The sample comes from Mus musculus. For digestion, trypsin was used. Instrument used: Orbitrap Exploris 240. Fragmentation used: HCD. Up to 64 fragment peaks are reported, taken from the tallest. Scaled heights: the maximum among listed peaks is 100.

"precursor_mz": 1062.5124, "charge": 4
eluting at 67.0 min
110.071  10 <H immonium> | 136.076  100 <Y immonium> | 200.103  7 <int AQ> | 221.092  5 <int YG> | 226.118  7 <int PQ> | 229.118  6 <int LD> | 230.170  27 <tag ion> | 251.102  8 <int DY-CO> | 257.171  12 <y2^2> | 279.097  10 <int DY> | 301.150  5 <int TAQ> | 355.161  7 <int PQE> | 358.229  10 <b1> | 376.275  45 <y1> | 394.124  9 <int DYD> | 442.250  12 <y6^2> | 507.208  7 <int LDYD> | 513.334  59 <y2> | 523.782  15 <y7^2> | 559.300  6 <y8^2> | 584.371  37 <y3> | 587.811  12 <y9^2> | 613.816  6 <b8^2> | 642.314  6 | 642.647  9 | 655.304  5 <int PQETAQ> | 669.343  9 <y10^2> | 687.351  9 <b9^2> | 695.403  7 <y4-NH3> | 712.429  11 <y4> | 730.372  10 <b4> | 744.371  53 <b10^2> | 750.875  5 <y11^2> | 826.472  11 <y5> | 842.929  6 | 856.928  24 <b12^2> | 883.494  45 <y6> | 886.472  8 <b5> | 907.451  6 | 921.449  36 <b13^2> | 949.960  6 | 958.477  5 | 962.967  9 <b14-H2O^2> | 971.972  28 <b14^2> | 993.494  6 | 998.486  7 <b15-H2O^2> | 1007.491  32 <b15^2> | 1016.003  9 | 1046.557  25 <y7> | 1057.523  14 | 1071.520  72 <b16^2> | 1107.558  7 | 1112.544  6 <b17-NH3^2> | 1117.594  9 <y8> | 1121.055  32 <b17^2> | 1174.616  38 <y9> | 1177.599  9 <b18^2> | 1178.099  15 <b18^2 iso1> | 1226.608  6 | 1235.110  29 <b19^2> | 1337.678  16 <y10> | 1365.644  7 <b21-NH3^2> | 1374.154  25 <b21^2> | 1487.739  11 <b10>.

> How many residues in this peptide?
Residues: 32.

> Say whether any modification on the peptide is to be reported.
Yes. Reportable: a TMT 6/10/11-plex tag on the N-terminus and a TMT 6/10/11-plex tag on K32.

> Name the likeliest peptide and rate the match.
(+229.16)-QGWERPGWFNPQETAQVLDYDYYGAYGNQAHK(+229.16)
Probability: 99%

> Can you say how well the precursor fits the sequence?
The theoretical m/z is 1062.5157, which gives an error of -3.2 ppm.

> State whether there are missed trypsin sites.
None were missed.